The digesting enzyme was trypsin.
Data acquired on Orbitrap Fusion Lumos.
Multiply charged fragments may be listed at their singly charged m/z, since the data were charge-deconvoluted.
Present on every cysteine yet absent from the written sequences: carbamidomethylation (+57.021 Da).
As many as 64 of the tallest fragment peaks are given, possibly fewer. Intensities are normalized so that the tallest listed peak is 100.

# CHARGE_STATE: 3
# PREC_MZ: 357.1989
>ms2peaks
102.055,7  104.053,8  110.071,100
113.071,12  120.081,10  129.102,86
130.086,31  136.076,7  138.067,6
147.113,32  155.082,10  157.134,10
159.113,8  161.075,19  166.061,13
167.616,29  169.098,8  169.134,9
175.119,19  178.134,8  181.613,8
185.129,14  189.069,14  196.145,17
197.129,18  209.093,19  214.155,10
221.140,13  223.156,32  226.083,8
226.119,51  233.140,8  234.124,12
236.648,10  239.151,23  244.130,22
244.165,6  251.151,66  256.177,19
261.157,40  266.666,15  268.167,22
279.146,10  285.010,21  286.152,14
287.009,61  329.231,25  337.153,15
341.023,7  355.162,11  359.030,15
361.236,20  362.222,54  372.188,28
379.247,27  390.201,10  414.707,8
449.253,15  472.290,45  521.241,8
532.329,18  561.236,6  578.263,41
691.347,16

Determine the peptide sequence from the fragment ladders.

At charge 3+, a precursor m/z of 357.1989 gives a neutral mass of 1068.575 Da.

y-ion ladder, read starting at the C-terminus, from H2O plus a proton (19.018):
y1 147.113: +128.095 = K
y2 261.157: +114.044 = N
y3 390.201: +129.044 = E
y4 521.241: +131.040 = M
y5 578.263: +57.022 = G
y6 691.347: +113.084 = L/I
Subtract the last y ion from the whole peptide (MH+): 378.24 = an unread stretch

These steps get as far as <gap 378.24>LGMENK, leaving the gaps open. Each L may be isoleucine.

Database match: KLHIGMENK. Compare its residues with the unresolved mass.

- KLH: calculated 378.238, observed 378.24
Whole peptide: calculated 1068.575 Da, measured 1068.575.

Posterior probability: 0.99
Fragment assignments: imm E at 102.055 | imm M at 104.053 | imm H at 110.071 | y1-H2O at 129.102 | y1-NH3 at 130.086 | y1 at 147.113 | b3-NH3++ at 181.613 | y2-NH3 at 244.130 | y2 at 261.157 | b5-NH3++ at 266.666 | b3-H2O at 361.236 | b3-NH3 at 362.222 | y3-H2O at 372.188 | b3 at 379.247 | y3 at 390.201 | y7++ at 414.707 | y4 at 521.241 | b5-NH3 at 532.329 | y5-NH3 at 561.236 | y5 at 578.263 | y6 at 691.347